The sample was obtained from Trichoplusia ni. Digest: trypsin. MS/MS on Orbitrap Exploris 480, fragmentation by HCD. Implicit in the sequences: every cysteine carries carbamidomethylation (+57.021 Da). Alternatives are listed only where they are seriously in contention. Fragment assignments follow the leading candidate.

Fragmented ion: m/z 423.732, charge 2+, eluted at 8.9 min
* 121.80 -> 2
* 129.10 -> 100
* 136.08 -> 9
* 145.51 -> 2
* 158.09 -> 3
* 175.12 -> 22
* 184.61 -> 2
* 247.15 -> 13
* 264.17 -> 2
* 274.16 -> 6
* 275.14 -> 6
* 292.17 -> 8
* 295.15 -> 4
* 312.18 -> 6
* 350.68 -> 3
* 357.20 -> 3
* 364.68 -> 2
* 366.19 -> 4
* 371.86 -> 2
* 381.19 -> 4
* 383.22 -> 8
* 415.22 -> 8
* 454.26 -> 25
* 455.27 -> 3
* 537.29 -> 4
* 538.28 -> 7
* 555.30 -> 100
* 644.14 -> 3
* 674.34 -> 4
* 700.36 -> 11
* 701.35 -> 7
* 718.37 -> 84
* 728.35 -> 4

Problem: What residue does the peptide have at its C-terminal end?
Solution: Arginine, R.

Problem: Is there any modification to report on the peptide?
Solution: No, none.

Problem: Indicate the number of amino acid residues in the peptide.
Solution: Peptide length = 7 residues.

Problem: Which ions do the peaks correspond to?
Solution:
175.12	y1
312.18	y2
383.22	y3
454.26	y4
555.30	y5
718.37	y6
292.17	b2
158.09	y1-NH3
295.15	y2-NH3
366.19	y3-NH3
537.29	y5-H2O
538.28	y5-NH3
700.36	y6-H2O
701.35	y6-NH3
350.68	y6-H2O^2
274.16	b2-H2O
275.14	b2-NH3
264.17	a2
415.22	precursor-NH3^2
381.19	int TAAH
136.08	imm. Y

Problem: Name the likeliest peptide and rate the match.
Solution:
- KYTAAHR (high)

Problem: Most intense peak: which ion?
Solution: The identity of the m/z 555.30 peak is y5: the last 5 residues (TAAHR), charge 1+.

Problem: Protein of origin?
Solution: Golgi to ER traffic protein 4 homolog (LOC113492173, A0A7E5VAL3), residues 143 to 149.

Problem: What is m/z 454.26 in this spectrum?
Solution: Peak at m/z 454.26, assigned y4: the last 4 residues (AAHR), charge 1+.

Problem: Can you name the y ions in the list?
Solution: y1, y2, y3, y4, y5 and y6.